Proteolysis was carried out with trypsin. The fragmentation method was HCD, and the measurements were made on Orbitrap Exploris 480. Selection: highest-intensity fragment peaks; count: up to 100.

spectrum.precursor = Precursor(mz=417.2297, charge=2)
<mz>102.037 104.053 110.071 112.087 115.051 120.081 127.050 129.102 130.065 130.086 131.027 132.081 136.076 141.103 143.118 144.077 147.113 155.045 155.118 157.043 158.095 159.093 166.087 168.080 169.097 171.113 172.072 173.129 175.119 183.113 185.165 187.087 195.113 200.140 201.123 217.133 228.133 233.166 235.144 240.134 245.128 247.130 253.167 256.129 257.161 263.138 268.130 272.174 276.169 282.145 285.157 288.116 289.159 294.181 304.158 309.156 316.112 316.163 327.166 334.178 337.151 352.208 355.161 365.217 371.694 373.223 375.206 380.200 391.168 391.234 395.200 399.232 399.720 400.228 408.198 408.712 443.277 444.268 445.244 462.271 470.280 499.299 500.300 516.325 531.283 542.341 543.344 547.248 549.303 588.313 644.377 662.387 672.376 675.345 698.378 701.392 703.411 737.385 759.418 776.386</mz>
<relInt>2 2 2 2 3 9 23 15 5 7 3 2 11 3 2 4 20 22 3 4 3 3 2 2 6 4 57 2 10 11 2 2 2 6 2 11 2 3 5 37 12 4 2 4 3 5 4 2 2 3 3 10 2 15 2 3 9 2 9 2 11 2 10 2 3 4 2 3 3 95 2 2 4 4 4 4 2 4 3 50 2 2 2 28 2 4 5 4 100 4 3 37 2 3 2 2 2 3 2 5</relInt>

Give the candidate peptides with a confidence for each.
GNISAPFK (confident, 99%)

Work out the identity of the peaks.
147.113: y1; 294.181: y2; 391.234: y3; 462.271: y4; 549.303: y5; 662.387: y6; 172.072: b2; 285.157: b3; 129.102: y1-H2O; 130.086: y1-NH3; 276.169: y2-H2O; 373.223: y3-H2O; 445.244: y4-NH3; 644.377: y6-H2O; 155.045: b2-NH3; 268.130: b3-NH3; 355.161: b4-NH3; 144.077: a2; 257.161: a3; 408.712: p-NH3(2+); 141.103: AP-CO internal; 169.097: AP internal; 173.129: IS-CO internal; 183.113: IS-H2O internal; 200.140: NI-CO internal; 201.123: IS internal; 217.133: PF-CO internal; 228.133: NI internal; 245.128: PF internal; 256.129: SAP internal; 316.163: APF internal; 120.081: Imm-F